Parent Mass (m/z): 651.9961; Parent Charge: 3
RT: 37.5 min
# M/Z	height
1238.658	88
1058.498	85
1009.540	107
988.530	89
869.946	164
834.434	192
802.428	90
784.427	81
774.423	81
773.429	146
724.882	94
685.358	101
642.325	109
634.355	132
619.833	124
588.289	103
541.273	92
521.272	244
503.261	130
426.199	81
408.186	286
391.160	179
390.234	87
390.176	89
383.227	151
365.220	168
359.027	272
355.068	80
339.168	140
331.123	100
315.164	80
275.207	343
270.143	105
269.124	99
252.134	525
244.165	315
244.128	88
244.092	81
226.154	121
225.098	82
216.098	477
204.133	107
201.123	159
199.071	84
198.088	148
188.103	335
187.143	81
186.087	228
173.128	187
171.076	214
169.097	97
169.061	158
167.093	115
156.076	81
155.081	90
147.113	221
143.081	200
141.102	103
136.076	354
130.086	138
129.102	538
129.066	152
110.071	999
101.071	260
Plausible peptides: {"NTASDQVTQHVHFVDKK": "secure"}
Theoretical neutral mass: 1952.9704 Da; Matched intensity: 41%; Backbone bonds with an ion: 7 of 16; Residues the ladder does not order: N1-T2, S4-V7, T8-V11, H12-V14
Ions assigned:
m/z 101.071: Q immonium
m/z 110.071: H immonium
m/z 129.102: y1-H2O+
m/z 130.086: y1-NH3+
m/z 147.113: y1+
m/z 188.103: a2+
m/z 198.088: b2-H2O+
m/z 199.071: b2-NH3+
m/z 216.098: b2+
m/z 269.124: b3-H2O+
m/z 275.207: y2+
m/z 331.123: SDQ internal
m/z 390.234: y3+
m/z 619.833: y10++
m/z 724.882: y12-NH3++
m/z 773.429: y6+
m/z 834.434: y14++
m/z 869.946: y15++
m/z 1238.658: y10+

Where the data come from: The proteins underwent trypsin digestion. Peptides were fragmented with HCD and the spectra were recorded on Q Exactive HF.